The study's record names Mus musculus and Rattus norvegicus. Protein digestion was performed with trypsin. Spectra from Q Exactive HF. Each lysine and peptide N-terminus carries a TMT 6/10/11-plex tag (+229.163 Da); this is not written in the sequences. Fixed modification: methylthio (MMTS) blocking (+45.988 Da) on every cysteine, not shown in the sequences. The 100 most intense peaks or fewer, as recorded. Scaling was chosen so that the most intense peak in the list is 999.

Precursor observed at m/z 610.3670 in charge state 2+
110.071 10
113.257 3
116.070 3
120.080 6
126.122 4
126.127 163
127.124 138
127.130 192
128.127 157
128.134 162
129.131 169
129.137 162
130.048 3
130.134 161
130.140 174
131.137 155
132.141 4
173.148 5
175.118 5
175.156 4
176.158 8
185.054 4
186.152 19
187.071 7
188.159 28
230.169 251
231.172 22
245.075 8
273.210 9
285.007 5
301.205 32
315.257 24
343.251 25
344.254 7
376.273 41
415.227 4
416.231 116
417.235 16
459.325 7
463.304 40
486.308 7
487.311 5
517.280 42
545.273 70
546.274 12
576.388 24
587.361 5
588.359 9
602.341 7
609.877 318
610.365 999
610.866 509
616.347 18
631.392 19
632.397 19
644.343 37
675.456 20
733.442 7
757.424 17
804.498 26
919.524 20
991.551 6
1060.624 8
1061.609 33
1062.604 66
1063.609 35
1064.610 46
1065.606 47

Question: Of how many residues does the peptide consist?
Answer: Residues: 7.

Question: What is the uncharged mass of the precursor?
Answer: First m/z − 1.00728, then × 2: 1218.719 Da.

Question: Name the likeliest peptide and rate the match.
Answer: EGEVISK - almost certain

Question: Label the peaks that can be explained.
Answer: 376.273 y1 | 463.304 y2 | 576.388 y3 | 675.456 y4 | 804.498 y5 | 416.231 b2 | 545.273 b3 | 644.343 b4 | 757.424 b5 | 517.280 a3 | 616.347 a4 | 610.365 parent²⁺ | 230.169 intact tag | 126.122 tag reporter | 126.127 tag reporter | 127.124 tag reporter | 127.130 tag reporter | 128.127 tag reporter | 128.134 tag reporter | 129.131 tag reporter | 129.137 tag reporter | 130.134 tag reporter | 130.140 tag reporter | 131.137 tag reporter | 132.141 tag reporter+i | 231.172 intact tag+i | 417.235 b2+i | 546.274 b3+i | 610.866 parent²⁺+i

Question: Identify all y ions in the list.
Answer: y1, y2, y3, y4 and y5.

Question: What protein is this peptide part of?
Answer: Voltage-dependent L-type calcium channel subunit beta-2 (Cacnb2, Q8CC27, Mus musculus), residues 633 to 639; it is shared, with other genes numbering 1.